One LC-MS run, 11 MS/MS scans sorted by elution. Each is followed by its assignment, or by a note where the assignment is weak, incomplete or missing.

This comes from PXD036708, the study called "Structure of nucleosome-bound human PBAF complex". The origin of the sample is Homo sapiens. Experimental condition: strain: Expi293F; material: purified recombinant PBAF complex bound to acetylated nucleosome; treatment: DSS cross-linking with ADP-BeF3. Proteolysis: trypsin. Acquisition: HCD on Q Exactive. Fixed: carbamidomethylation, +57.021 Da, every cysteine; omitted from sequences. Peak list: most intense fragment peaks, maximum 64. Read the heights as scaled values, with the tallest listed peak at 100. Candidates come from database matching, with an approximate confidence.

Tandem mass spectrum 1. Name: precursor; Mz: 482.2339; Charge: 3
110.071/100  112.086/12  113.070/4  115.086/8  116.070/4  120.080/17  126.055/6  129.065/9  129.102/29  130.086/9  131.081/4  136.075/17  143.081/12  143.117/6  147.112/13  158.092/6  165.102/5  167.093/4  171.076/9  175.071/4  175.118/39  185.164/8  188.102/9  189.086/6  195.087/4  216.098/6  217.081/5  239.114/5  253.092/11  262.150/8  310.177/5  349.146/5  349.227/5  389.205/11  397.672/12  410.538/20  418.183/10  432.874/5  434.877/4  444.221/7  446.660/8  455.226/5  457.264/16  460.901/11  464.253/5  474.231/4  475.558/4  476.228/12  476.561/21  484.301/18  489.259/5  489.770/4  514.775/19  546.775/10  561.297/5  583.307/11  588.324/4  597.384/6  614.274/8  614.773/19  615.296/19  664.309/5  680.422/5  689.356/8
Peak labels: 175.118 is y1, 489.259 is y8(2+), 546.775 is y9(2+), 615.296 is y10(2+), 410.538 is y10(3+), 444.221 is y11(3+), 216.098 is b2, 158.092 is y1-17, 484.301 is y4-17, 597.384 is y5-17, 457.264 is y8-64(2+), 514.775 is y9-64(2+), 583.307 is y10-64(2+), 188.102 is a2, 460.901 is precursor-64(3+), 476.228 is precursor-18(3+), 476.561 is precursor-17(3+), 110.071 is H immonium, 112.086 is R-17 immonium
First choice: NTHDSEM(ox)LGLRR
How sure: 0.90
Mods: oxidation on M7; Neutral mass: 1443.680 Da

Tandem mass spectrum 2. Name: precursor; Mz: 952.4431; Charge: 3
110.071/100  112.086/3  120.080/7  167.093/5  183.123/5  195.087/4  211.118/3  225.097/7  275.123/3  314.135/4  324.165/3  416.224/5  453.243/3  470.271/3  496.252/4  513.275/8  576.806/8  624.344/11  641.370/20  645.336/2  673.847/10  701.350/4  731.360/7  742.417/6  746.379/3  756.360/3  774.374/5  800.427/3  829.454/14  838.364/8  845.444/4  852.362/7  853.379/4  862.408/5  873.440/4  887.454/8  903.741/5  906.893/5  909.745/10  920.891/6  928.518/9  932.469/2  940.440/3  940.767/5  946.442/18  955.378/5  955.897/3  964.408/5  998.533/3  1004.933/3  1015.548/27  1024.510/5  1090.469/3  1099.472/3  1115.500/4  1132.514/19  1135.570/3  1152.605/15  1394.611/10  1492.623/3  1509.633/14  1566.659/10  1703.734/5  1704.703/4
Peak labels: 641.370 is y6, 742.417 is y7, 829.454 is y8, 928.518 is y9, 1015.548 is y10, 1152.605 is y11, 576.806 is y11(2+), 645.336 is y12(2+), 673.847 is y13(2+), 731.360 is y14(2+), 862.408 is y16(2+), 416.224 is b4, 513.275 is b5, 774.374 is b8, 873.440 is b9, 1132.514 is b12, 1394.611 is b14, 1509.633 is b15, 1566.659 is b16, 852.362 is b17(2+), 920.891 is b18(2+), 964.408 is b19(2+), 470.271 is y4-17, 624.344 is y6-17, 1135.570 is y11-17, 211.118 is b2-17, 496.252 is b5-17, 756.360 is b8-18, 1115.500 is b12-17, 1492.623 is b15-17, 955.897 is b19-17(2+), 1004.933 is b20-18(2+), 1099.472 is b22-17(2+), 746.379 is a8, 845.444 is a9, 946.442 is precursor-18(3+), 167.093 is int GH-28, 195.087 is int GH, 225.097 is int HS, 275.123 is int HH, 324.165 is int HSV, 110.071 is H immonium, 112.086 is R-17 immonium, 120.080 is F immonium
First choice: RATSPSSSVSGDFDDGHHSVSTPGPSRK
How sure: 0.99
Mods: none; Neutral mass: 2854.307 Da

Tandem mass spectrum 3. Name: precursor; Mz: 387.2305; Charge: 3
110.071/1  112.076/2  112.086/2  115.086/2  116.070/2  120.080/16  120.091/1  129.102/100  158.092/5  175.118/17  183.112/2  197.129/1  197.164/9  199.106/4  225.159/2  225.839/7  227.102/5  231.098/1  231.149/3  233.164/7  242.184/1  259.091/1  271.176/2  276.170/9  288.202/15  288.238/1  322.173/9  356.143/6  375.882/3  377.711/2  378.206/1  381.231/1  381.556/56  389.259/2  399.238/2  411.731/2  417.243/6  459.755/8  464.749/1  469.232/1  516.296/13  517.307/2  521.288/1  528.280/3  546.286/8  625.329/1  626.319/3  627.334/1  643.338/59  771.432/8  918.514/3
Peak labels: 175.118 is y1, 288.202 is y2, 417.243 is y3, 546.286 is y4, 643.338 is y5, 322.173 is y5(2+), 771.432 is y6, 459.755 is y7(2+), 516.296 is y8(2+), 242.184 is b2, 158.092 is y1-17, 271.176 is y2-17, 399.238 is y3-18, 528.280 is y4-18, 625.329 is y5-18, 626.319 is y5-17, 377.711 is y6-17(2+), 225.159 is b2-17, 381.231 is precursor-18(3+), 381.556 is precursor-17(3+), 199.106 is int PE-28, 227.102 is int PE, 231.098 is int EE-28, 259.091 is int EE, 276.170 is int FK, 356.143 is int PEE, 112.086 is R-17 immonium, 120.080 is F immonium
First choice: KIFKPEELR
How sure: 0.99
Mods: none; Neutral mass: 1158.670 Da

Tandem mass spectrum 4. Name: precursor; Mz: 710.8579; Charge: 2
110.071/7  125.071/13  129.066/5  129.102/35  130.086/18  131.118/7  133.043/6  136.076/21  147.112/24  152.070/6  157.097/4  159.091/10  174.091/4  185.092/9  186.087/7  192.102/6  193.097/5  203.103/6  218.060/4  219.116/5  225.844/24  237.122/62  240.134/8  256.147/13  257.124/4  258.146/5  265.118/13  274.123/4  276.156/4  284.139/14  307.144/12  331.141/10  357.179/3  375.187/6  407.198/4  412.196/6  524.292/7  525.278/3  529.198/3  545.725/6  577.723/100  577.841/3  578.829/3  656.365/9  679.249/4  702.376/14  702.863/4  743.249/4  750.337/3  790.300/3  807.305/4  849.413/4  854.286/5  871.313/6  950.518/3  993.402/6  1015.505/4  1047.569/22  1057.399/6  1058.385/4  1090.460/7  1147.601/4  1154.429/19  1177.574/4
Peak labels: 147.112 is y1, 276.156 is y2, 407.198 is y3, 750.337 is y6, 849.413 is y7, 1147.601 is y10, 274.123 is b2, 331.141 is b3, 129.102 is y1-18, 130.086 is y1-17, 258.146 is y2-18, 133.043 is C(cam) immonium
First choice: LCGLKVEVDMEK
How sure: 0.90
Mods: only the fixed ones; Neutral mass: 1419.701 Da

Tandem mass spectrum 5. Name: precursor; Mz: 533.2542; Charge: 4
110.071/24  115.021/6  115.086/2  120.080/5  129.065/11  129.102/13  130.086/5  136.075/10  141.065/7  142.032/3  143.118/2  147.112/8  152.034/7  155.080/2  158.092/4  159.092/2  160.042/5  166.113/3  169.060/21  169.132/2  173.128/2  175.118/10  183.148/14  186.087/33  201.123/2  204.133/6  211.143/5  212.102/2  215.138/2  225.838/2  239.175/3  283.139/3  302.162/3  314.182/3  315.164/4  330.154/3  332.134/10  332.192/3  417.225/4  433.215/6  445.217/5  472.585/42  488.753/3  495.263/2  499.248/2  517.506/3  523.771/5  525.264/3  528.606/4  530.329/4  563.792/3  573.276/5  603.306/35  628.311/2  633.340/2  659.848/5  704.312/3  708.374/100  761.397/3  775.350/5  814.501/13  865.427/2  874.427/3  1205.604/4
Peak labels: 175.118 is y1, 166.113 is y2(2+), 495.263 is y8(2+), 563.792 is y9(2+), 628.311 is y10(2+), 158.092 is y1-17, 110.071 is H immonium
First choice: DM(ox)RDEVLEHELMVADRR
How sure: 0.80
Neutral mass: 2128.988 Da

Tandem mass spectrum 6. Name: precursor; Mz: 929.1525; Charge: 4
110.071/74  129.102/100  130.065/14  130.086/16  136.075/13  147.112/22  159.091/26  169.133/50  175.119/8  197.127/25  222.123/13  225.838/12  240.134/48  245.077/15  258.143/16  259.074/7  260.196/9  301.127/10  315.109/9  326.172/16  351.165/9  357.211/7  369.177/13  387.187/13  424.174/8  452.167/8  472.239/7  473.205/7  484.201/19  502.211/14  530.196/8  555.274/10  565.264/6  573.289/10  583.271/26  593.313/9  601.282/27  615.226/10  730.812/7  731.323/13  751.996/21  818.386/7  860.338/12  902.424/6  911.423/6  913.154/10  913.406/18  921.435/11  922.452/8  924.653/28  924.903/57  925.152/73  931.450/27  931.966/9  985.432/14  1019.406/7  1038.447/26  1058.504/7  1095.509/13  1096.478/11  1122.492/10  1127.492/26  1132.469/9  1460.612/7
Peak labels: 147.112 is y1, 260.196 is y2, 593.313 is y4, 985.432 is y7, 1122.492 is y8, 1127.492 is y17(2+), 751.996 is y17(3+), 1038.447 is y25(3+), 258.143 is b2, 387.187 is b3, 502.211 is b4, 601.282 is b5, 1460.612 is b13, 730.812 is b13(2+), 129.102 is y1-18, 130.086 is y1-17, 1058.504 is y8-64, 240.134 is b2-18, 369.177 is b3-18, 484.201 is b4-18, 583.271 is b5-18, 573.289 is a5, 913.154 is precursor-64(4+), 924.653 is precursor-18(4+), 924.903 is precursor-17(4+), 169.133 is int VP-28, 197.127 is int VP, 245.077 is int ED, 301.127 is int HY, 315.109 is int PGC, 326.172 is int PVE, 452.167 is int PGCH, 472.239 is int KEDV, 473.205 is int PVEM(ox), 530.196 is int HYND, 110.071 is H immonium, 136.075 is Y immonium, 159.091 is W immonium, 913.406 is precursor-64(4+) M+1, 925.152 is precursor-17(4+) M+1
First choice: EKEDVPVEM(ox)SNGEPGCHYFEQLHYNDM(ox)WLK
How sure: 0.90
Mods: oxidation on M9 and oxidation on M27; Neutral mass: 3712.581 Da

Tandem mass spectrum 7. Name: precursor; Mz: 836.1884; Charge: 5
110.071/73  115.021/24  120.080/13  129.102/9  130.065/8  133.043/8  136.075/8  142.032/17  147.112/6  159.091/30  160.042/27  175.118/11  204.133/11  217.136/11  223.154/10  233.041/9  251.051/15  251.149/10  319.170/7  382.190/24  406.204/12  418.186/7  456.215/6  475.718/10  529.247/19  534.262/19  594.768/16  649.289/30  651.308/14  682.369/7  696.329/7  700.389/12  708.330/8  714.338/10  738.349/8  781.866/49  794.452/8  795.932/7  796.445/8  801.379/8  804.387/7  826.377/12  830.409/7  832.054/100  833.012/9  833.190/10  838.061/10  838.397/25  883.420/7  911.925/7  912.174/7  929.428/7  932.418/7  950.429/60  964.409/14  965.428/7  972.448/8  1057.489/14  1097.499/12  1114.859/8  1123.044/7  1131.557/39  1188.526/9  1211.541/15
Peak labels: 175.118 is y1, 319.170 is y3, 406.204 is y4, 534.262 is y5, 649.289 is y6, 418.186 is y7(2+), 964.409 is y8, 826.377 is y14(2+), 382.190 is b3, 1114.859 is b28(3+), 1211.541 is y21-17(2+), 217.136 is a2, 110.071 is H immonium, 133.043 is C(cam) immonium, 159.091 is W immonium
First choice: MIHILDTEHPWDLHSIPSEHHEAITCLEWDQSGSR
How sure: 0.90
Mods: only the fixed ones; Neutral mass: 4175.906 Da

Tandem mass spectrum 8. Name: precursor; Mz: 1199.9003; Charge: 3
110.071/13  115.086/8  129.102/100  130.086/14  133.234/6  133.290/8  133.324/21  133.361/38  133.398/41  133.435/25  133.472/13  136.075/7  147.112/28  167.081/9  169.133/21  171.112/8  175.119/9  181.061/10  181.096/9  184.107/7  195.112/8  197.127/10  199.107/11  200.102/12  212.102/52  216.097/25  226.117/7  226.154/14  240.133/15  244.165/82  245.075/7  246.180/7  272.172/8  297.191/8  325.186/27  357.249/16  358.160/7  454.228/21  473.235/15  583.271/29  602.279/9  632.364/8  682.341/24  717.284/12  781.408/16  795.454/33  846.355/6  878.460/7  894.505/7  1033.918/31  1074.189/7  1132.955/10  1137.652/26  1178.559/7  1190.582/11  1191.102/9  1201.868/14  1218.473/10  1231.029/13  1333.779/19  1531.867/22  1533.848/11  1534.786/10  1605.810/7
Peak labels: 147.112 is y1, 244.165 is y2, 357.249 is y3, 1137.652 is y10, 1333.779 is y12, 1531.867 is y14, 216.097 is b2, 473.235 is b4, 602.279 is b5, 1218.473 is b10, 1033.918 is b17(2+), 1231.029 is b21(2+), 129.102 is y1-18, 130.086 is y1-17, 226.154 is y2-18, 795.454 is y7-18, 325.186 is int PNI, 358.160 is int EDL, 454.228 is int PNIE, 583.271 is int PNIEE, 682.341 is int PNIEEV
First choice: SQKEEDEQEDLTKDM(ox)EDPTPVPNIEEVVLPK
How sure: 0.90
Mods: oxidation on M15; Neutral mass: 3596.679 Da

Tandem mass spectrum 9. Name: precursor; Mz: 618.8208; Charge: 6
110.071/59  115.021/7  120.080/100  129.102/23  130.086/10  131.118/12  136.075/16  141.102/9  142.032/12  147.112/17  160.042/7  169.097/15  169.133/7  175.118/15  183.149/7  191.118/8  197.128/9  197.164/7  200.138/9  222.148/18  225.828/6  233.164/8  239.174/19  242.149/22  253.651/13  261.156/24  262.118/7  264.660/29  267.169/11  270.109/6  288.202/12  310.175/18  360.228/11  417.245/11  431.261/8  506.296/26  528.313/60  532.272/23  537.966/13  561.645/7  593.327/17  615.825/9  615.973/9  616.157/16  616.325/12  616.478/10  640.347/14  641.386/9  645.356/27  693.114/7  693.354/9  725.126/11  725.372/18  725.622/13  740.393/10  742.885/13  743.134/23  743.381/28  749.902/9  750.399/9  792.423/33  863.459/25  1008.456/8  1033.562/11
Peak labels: 147.112 is y1, 310.175 is y2, 506.296 is y4, 253.651 is y4(2+), 593.327 is y5, 740.393 is y6, 242.149 is b2, 129.102 is y1-18, 130.086 is y1-17, 615.825 is precursor-18(6+), 270.109 is int PDG, 110.071 is H immonium, 120.080 is F immonium, 136.075 is Y immonium
First choice: LQMPLKDDHTSRPLWVAPDGHIFLEAFSPVYK
How sure: 0.60
Neutral mass: 3706.881 Da

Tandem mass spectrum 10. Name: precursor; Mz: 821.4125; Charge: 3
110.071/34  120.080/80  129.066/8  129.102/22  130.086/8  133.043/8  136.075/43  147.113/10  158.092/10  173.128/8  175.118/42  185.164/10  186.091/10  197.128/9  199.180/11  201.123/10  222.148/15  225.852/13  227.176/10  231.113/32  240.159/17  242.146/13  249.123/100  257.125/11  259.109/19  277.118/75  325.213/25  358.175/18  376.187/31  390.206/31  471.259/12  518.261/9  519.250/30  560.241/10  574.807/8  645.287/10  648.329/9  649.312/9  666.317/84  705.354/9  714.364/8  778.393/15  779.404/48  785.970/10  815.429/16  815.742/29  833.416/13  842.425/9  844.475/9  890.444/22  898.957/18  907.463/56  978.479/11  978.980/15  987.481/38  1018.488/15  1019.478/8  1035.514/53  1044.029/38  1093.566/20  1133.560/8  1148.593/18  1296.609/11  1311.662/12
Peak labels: 147.113 is y1, 778.393 is y6, 987.481 is y15(2+), 1044.029 is y16(2+), 1093.566 is y17(2+), 277.118 is b2, 376.187 is b3, 649.312 is b5, 1296.609 is b10, 907.463 is b14(2+), 129.102 is y1-18, 130.086 is y1-17, 1148.593 is y9-18, 574.807 is y9-18(2+), 898.957 is y14-17(2+), 978.479 is y15-18(2+), 978.980 is y15-17(2+), 1035.514 is y16-17(2+), 259.109 is b2-18, 358.175 is b3-18, 471.259 is b4-18, 519.250 is b8-18(2+), 249.123 is a2, 815.742 is precursor-17(3+), 257.125 is int QQ, 390.206 is int IFE, 518.261 is int QIFE, 120.080 is F immonium, 133.043 is C(cam) immonium, 136.075 is Y immonium
First choice: EFVICDKYLQQIFESQRMK
How sure: 0.90
Mods: only the fixed ones; Neutral mass: 2461.216 Da

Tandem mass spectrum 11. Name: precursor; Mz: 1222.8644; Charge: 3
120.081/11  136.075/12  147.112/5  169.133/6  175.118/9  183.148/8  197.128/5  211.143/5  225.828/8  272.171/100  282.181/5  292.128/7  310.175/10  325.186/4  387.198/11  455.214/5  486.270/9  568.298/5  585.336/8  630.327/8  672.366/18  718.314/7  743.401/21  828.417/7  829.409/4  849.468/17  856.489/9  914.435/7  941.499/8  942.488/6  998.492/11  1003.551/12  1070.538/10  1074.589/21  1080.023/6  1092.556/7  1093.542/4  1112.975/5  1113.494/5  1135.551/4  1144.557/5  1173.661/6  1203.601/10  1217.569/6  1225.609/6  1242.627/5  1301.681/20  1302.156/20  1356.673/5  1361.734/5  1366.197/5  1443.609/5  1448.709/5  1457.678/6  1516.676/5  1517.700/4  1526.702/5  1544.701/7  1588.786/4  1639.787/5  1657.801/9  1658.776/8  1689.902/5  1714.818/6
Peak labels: 147.112 is y1, 310.175 is y2, 849.468 is y7, 1092.556 is y9, 1356.673 is y11, 1112.975 is y18(2+), 292.128 is b2, 120.081 is F immonium, 136.075 is Y immonium
First choice: YQDIDSMVEDFVMMFNNACTYNEPESLIYK
How sure: 0.90
Mods: only the fixed ones; Neutral mass: 3665.571 Da